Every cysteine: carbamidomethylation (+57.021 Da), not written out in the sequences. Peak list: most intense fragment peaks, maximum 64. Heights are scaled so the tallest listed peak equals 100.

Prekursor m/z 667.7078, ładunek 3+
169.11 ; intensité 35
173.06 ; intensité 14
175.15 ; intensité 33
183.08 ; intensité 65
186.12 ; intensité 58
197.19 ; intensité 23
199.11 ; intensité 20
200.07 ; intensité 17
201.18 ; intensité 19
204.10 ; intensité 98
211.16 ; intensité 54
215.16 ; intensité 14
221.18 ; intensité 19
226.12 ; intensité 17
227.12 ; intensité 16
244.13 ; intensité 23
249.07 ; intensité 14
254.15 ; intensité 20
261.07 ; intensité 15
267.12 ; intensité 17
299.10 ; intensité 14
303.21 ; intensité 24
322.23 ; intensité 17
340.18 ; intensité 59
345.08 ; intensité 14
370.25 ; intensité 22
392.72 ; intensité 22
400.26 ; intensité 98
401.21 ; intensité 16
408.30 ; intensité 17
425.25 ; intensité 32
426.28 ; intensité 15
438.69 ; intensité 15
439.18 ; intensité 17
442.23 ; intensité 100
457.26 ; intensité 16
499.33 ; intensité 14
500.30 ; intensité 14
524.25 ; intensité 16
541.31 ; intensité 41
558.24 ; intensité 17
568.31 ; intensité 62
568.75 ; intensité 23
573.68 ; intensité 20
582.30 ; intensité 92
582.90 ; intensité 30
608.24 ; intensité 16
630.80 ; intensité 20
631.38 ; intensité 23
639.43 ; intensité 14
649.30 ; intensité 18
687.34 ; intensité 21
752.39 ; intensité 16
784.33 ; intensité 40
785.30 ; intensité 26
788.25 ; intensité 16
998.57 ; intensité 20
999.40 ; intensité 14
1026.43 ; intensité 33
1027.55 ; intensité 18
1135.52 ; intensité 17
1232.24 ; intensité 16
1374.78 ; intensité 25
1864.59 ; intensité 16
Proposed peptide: RGLDVKDLEHPIEVPVGK
Chance of being right: 99%
Other candidates: n/a
Calculated mass: 2000.1055 Da
Mass error: -1.9 ppm
From protein: ATP synthase subunit beta (atpD, P0ABB6)
Species: Escherichia coli
Order not shown by the fragments: R1-D4, K6-D7, L8-E9, G17-K18
Peak annotations: 186.12 (a2+ or y2-H2O+), 197.19 (b2-NH3+), 204.10 (y2+), 303.21 (y3+), 392.72 (b7++), 400.26 (y4+), 401.21 (y4+ iso1), 425.25 (b4-NH3+), 442.23 (b4+), 499.33 (y5+), 524.25 (b5-NH3+), 541.31 (b5+), 582.30 (b10++), 630.80 (b11++), 687.34 (b12++), 752.39 (b13++), 784.33 (b7+), 785.30 (b7+ iso1), 1026.43 (b9+), 1027.55 (b9+ iso1)

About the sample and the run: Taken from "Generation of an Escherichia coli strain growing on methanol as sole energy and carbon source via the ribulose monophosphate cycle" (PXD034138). The biological material was derived from Escherichia coli. The study compares the proteome of an ancestral methanol-dependent Escherichia coli strain (BW25113 ΔfrmA ΔtpiA expressing mdh, hps and phi) grown on methanol plus pyruvate with that of an evolved synthetic methylotroph grown on methanol alone. Five biological replicate cultures per strain were harvested at mid-exponential phase and analysed by label-free proteomics. Sample conditions: material: cells. The digesting enzyme was trypsin. Instrument of acquisition: Orbitrap Fusion Lumos. Fragments were measured at unit resolution, so match them within 0.5 m/z.